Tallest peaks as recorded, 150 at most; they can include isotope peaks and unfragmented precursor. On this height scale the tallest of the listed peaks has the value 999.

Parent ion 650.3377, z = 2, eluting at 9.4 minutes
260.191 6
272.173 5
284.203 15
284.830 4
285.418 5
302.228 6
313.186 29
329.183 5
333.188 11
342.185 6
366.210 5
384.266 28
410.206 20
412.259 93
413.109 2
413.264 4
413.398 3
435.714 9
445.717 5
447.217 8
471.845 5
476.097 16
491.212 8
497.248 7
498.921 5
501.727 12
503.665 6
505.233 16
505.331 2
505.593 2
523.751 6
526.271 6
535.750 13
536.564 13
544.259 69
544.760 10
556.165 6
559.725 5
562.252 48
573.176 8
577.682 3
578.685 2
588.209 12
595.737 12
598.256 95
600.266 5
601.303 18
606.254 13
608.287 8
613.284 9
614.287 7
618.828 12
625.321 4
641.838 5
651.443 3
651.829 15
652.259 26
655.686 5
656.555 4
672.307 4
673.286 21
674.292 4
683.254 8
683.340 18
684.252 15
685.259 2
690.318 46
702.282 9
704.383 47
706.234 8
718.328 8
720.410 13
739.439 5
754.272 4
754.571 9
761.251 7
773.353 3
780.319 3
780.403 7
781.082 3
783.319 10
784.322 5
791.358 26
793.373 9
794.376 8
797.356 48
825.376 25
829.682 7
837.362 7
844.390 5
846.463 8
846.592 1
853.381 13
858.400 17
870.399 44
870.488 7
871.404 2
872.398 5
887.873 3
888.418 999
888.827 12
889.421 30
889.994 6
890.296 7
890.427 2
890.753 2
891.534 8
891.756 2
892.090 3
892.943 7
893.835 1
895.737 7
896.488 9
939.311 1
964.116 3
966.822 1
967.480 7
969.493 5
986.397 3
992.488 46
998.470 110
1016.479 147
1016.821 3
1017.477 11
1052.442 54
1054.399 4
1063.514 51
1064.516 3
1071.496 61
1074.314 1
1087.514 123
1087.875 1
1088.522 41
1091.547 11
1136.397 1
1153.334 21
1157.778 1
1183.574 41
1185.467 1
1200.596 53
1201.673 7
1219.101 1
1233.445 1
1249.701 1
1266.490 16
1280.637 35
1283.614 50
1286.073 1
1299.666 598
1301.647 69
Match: VLAQPTQGGDSAR (0.99)
Monoisotopic mass: 1298.6579 Da
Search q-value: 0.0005
Neutral mass: 1298.661 Da
Assignments: 333.19 y3, 505.23 y5, 562.25 y6, 690.32 y7, 791.36 y8, 888.42 y9, 1016.48 y10, 1087.51 y11, 544.26 y11^2+, 1200.60 y12, 412.26 b4, 967.48 b10, 672.31 y7-H2O, 673.29 y7-NH3, 773.35 y8-H2O, 870.40 y9-H2O, 435.71 y9-H2O^2+, 998.47 y10-H2O, 535.75 y11-NH3^2+, 1183.57 y12-NH3, 720.41 b7-H2O, 1299.67 p, 313.19 internal-LAQ, 413.26 b4 M+1, 544.76 y11^2+ M+1, 674.29 y7-NH3 M+1, 871.40 y9-H2O M+1, 889.42 y9 M+1, 890.43 y9 M+2, 1017.48 y10 M+1, 1088.52 y11 M+1

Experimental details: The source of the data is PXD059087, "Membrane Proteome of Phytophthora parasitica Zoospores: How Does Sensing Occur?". Taxon: Phytophthora nicotianae. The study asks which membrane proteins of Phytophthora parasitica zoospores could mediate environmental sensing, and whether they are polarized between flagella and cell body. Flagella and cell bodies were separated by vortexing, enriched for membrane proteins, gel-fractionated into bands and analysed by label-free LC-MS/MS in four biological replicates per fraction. Digest: trypsin. The instrument used was timsTOF Pro.